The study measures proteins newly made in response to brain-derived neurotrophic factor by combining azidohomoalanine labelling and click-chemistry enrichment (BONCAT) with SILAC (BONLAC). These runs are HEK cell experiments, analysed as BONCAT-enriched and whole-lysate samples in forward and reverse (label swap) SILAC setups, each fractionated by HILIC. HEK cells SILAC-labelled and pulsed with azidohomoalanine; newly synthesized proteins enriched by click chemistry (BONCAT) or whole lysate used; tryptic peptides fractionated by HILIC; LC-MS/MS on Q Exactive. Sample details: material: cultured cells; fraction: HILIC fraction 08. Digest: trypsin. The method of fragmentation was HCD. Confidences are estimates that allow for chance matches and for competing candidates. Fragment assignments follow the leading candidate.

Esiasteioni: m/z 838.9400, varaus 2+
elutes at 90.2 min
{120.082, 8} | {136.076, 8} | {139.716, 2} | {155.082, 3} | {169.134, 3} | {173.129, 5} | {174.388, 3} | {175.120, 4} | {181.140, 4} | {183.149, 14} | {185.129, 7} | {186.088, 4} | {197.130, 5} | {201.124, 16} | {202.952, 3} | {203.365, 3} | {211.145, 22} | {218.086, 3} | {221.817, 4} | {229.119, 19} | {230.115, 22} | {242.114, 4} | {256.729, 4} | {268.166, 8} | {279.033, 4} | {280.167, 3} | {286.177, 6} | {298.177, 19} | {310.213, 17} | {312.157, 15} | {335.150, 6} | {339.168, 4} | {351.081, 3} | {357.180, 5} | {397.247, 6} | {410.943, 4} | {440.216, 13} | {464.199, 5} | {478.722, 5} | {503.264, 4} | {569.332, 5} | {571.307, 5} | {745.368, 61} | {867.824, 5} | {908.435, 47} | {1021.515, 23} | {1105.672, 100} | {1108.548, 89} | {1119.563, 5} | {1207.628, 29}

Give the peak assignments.
175.120 [y1+] | 335.150 [y2+] | 464.199 [y3+] | 745.368 [y6+] | 908.435 [y7+] | 1021.515 [y8+] | 1108.548 [y9+] | 1207.628 [y10+] | 357.180 [b4+] | 569.332 [b6+] | 155.082 [b2-H2O+] | 242.114 [b3-H2O+] | 339.168 [b4-H2O+] | 173.129 [int(SL-CO)] | 183.149 [int(PL-CO)] | 185.129 [int(AL)] | 201.124 [int(SL)] | 211.145 [int(PL)] | 280.167 [int(SPL-H2O)] | 298.177 [int(SPL)] | 310.213 [int(PLV)] | 397.247 [int(SPLV)] | 136.076 [imm Y]

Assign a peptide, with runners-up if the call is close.
#1 ATSPLVSLYPALEC[Carbamidomethyl]R (0.99)